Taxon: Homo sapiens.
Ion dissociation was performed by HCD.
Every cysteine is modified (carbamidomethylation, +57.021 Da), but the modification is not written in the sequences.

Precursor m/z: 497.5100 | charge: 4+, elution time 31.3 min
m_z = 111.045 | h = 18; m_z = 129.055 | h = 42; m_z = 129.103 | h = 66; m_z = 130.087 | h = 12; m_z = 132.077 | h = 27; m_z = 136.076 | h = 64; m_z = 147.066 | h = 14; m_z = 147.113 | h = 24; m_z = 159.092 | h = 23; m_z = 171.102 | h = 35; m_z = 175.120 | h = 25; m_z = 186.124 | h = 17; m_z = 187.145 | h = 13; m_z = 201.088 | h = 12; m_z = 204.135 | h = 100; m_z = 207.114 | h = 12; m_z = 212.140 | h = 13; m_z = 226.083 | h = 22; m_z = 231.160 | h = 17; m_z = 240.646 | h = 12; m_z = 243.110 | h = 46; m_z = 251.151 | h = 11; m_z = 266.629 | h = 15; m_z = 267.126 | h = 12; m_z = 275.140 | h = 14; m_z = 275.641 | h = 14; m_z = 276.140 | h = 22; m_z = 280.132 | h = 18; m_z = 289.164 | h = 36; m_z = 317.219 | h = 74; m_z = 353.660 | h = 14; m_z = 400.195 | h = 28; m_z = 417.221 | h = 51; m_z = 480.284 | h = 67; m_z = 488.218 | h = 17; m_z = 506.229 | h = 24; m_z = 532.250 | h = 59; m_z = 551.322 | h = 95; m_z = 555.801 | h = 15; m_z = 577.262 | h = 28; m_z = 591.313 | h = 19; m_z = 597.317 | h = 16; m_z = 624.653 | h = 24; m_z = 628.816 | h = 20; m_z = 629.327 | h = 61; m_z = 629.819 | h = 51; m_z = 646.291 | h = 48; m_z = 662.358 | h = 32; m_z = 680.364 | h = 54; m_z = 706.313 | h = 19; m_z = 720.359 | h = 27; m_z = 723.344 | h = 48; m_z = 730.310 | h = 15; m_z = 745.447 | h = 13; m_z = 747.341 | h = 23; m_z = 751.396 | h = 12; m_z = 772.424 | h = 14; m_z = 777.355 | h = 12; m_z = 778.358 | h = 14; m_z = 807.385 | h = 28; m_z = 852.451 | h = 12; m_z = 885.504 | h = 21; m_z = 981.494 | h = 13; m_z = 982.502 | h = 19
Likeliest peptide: SAMVLTKM(+15.99)KETAEAYLGK - moderate; or SAM(+15.99)VLTKMKETAEAYLGK - very weak
Source protein: Endoplasmic reticulum chaperone BiP (HSPA5, P11021)
Protein's organism: Homo sapiens
Precursor neutral mass: 1986.011 Da
Fragment ions for the leading candidate: 147.113 y1+ +K | 204.135 y2+ +G | 317.219 y3+ +L | 480.284 y4+ +Y | 240.646 y4++ | 551.322 y5+ +A | 680.364 y6+ +E | 751.396 y7+ +A | 852.451 y8+ +T | 981.494 y9+ +E | 628.816 y11++ +M(+15.99)K | 129.103 y1-H2O+ | 130.087 y1-NH3+ | 186.124 y2-H2O+ | 662.358 y6-H2O+ | 506.229 M(+15.99)KET internal | 136.076 imm Y